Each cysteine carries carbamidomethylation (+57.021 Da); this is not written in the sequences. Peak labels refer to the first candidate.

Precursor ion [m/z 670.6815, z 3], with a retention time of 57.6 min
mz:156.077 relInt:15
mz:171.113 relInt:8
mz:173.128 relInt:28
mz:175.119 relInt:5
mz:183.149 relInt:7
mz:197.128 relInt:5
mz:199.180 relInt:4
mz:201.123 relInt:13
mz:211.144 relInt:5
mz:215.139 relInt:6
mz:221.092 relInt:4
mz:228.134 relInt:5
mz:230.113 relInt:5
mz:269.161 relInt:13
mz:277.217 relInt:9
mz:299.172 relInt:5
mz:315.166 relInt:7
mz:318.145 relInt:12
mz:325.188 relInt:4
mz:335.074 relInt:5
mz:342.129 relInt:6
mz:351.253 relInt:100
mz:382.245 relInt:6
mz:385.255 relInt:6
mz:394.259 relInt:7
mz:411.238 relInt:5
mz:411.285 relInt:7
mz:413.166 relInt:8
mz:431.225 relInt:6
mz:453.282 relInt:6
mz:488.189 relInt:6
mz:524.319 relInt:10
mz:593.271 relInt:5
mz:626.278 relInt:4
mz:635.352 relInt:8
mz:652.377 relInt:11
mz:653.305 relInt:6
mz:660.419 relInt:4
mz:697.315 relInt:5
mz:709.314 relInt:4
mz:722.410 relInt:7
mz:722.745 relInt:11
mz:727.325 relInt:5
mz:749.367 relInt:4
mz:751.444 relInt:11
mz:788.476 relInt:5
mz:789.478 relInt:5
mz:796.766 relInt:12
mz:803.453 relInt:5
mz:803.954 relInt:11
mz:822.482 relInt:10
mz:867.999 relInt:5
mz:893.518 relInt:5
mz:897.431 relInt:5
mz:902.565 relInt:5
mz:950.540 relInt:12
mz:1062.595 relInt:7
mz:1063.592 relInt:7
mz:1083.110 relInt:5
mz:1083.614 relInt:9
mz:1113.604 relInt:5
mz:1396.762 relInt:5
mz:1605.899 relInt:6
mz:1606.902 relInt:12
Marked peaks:
156.077	y1 +H
269.161	y2 +L
382.245	y3 +I
453.282	y4 +A
524.319	y5 +A
652.377	y6 +Q
751.444	y7 +V
822.482	y8 +A
893.518	y9 +A
950.540	y10 +G
1113.604	y11 +Y
201.123	b2 +SI
315.166	b3 +N
727.325	b7
897.431	b9 +VA
635.352	y6-NH3
709.314	b7-H2O
173.128	a2
299.172	int. AVQ
325.188	int. INP
342.129	int. PDE
413.166	int. PDEA
Suggested sequence: SINPDEAVAYGAAVQAAILH - high
Precursor mass error: +0.4 ppm; Share of listed intensity explained: 35%; Bond coverage: 14 of 19; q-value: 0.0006; Precursor neutral mass: 2009.023 Da; Cleavage: one end was not made by the enzyme

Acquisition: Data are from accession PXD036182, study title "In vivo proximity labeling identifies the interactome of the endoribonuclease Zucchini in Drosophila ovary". Biological source: Drosophila melanogaster. TurboID proximity labeling in Drosophila ovaries was used to map the proximal proteome of the piRNA biogenesis endoribonuclease Zucchini (Zuc). Biotinylated peptides from ovaries expressing Zuc-TurboID were compared with a control TurboID construct, here a nuclear export signal (NES) TurboID. Sample details: material: ovary; genotype: transgenic Zucchini-TurboID; treatment: bait: Zucchini-TurboID; extract: streptavidin-enriched biotinylated peptides. Proteins were subjected to digestion with trypsin. Which instrument and fragmentation? Orbitrap Eclipse and HCD.